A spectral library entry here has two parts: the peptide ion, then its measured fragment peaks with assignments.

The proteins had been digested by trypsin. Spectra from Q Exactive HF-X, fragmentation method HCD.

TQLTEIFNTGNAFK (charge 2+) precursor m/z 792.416
101.073 52 imm. Q
119.083 282
120.082 87 imm. F
129.104 60 y1-H2O
143.083 43
147.115 66 y1
171.151 92
172.110 54
175.121 77
182.095 42
185.167 220
191.087 40
195.079 153
197.131 38 int LT-H2O
200.105 138
202.121 52 a2
212.106 85 b2-H2O
213.090 45 b2-NH3
213.163 100
215.142 69 int LT
230.116 999 b2
231.123 51
242.153 58 int QL
294.185 57 y2
296.163 40
300.934 40
304.166 82
313.191 138
325.191 57 b3-H2O
326.175 70 b3-NH3
328.191 132
343.202 219 b3
344.187 54 int LTE
426.240 61 b4-H2O
444.239 43
479.268 42 y4
507.265 58
536.291 84 y5
555.285 74 b5-H2O
573.297 51 b5
587.357 55
637.339 98 y6
716.405 83
744.411 45
751.382 142 y7
783.937 226
816.405 38
831.431 143
898.453 333 y8
930.499 197
960.487 112
961.488 135
1011.539 215 y9
1043.587 119
1107.560 46
1108.559 115
1140.581 167 y10
1144.636 166
1241.631 294 y11
1255.642 74
1272.696 104
1354.716 223 y12
1370.658 105
1385.771 57
Match confidence: 99%

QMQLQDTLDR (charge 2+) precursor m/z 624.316
101.073 278 a1
102.057 147
104.054 96 imm. M
129.104 226
136.078 656
138.057 100
143.120 91
145.063 162
147.115 110
167.083 213
173.058 503
173.131 293
175.121 458 y1
184.110 213
195.091 250
201.126 117
214.103 127
232.114 196 a2
233.095 105
242.098 223 b2-H2O
243.083 152 b2-NH3
244.096 393 int QD
258.148 140
260.110 212 b2
278.117 214
290.149 89 y2
301.118 743
310.118 156
370.159 109 b3-H2O
371.143 721 b3-NH3
375.172 104
381.157 83
388.170 123 b3
393.183 87
399.216 267
464.178 74
484.229 75 b4-NH3
485.758 85 y8-H2O++
498.285 386
504.286 302 y4
537.795 116
547.222 93
606.799 102
611.372 314
615.309 999 parent-H2O++
618.258 86
619.315 466 y5
657.270 83
682.409 443
690.407 117
730.347 132 y6-NH3
747.372 522 y6
783.457 659
838.389 80
860.459 458 y7
889.491 92
890.500 146
946.529 132
969.425 110
971.493 155 y8-NH3
988.521 394 y8
1003.544 235
1046.582 109
1074.587 189
Match confidence: 99%

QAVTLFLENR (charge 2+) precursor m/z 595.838
101.073 41 a1
120.083 162 imm. F
129.104 187
130.088 64
136.078 55
147.115 131
154.099 87
155.083 92
157.136 31
172.110 127 a2
173.131 55
175.121 55 y1
182.095 197 b2-H2O
183.080 38 b2-NH3
183.152 999
187.146 71
199.183 66
200.106 168 b2
201.126 77
211.147 882
215.142 37
244.169 107
254.153 51
258.148 60
276.160 63
281.164 75 b3-H2O
282.147 71 b3-NH3
289.166 121 y2
292.169 99
296.201 43
299.175 132 b3
324.232 161
364.199 41
365.186 183
370.252 33
375.228 63
382.215 37 b4-H2O
383.198 130 b4-NH3
393.255 73
411.268 59
418.210 90 y3
477.281 32
478.273 66
490.302 53
503.327 76
506.340 34
531.295 199 y4
546.845 50
586.832 332 parent-H2O++
591.360 59
666.390 147
678.366 434 y5
704.443 83
779.475 96
791.451 210 y6
833.487 56
866.509 369
892.500 379 y7
894.429 36
939.609 66
979.594 492
991.569 243 y8
1062.608 45 y9
1092.680 111
Match confidence: 99%

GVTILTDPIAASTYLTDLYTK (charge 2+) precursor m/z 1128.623
187.146 124
215.141 175
221.130 116
232.143 999
240.137 274 b3-H2O
242.152 128
249.125 154
258.148 494 b3
259.095 128
296.200 159 int VTI-H2O
300.940 529
314.212 104 int VTI
343.238 196 a4
347.171 164
353.223 575 b4-H2O
371.234 447 b4
372.180 104
389.225 134
404.194 496
417.524 149
466.308 212 b5-H2O
484.318 229 b5
507.214 291
536.292 121
537.294 169
541.253 279
567.353 120 b6-H2O
592.302 138
602.290 164
606.329 127
620.296 223
655.295 519
715.375 124
733.387 130
734.377 146
735.371 103
740.391 150 y6
754.363 279
804.419 127
818.913 110
865.465 108
867.453 199
968.494 190
1005.009 102
1016.545 106 y8
1120.060 386
1121.046 221
1204.609 167 y10
1210.601 164
1275.654 207 y11
1338.657 126
1346.686 169 y12
1380.674 103
1452.704 224
1453.702 231
1523.771 255
1524.733 305
1556.845 636 y14
1558.820 207
1637.819 102
1671.861 147 y15
1672.860 188 y15 isotope
1772.883 134 y16
1773.915 239
Match confidence: 99%